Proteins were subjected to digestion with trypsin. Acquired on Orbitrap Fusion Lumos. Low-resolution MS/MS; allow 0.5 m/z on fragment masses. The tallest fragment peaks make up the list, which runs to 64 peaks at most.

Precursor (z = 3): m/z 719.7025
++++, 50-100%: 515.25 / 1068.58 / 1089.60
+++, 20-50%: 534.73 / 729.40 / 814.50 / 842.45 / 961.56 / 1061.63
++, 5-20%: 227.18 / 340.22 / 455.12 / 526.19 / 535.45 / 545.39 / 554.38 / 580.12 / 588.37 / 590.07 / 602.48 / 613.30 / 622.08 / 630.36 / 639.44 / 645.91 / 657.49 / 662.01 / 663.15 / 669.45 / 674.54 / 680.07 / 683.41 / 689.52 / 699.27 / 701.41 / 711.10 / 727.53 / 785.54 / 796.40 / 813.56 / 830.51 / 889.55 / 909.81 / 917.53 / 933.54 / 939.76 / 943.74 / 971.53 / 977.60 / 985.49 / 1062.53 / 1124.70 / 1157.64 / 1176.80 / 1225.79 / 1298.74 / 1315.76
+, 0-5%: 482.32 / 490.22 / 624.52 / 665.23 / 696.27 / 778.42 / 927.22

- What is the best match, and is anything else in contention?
  TADRLGLSFQPEIVDPENR
Confidence in the match: 99%

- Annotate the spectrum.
  515.25	y(4)
630.36	y(5)
729.40	y(6)
842.45	y(7)
971.53	y(8)
1068.58	y(9)
534.73	y(9)^2+
727.53	b(7)
814.50	b(8)
961.56	b(9)
1089.60	b(10)
545.39	b(10)^2+
1315.76	b(12)
613.30	y(5)-NH3
796.40	b(8)-H2O
933.54	a(9)
1061.63	a(10)

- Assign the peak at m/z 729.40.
  m/z 729.40 is identified as y(6), representing the last 6 residues (VDPENR), charge 1+.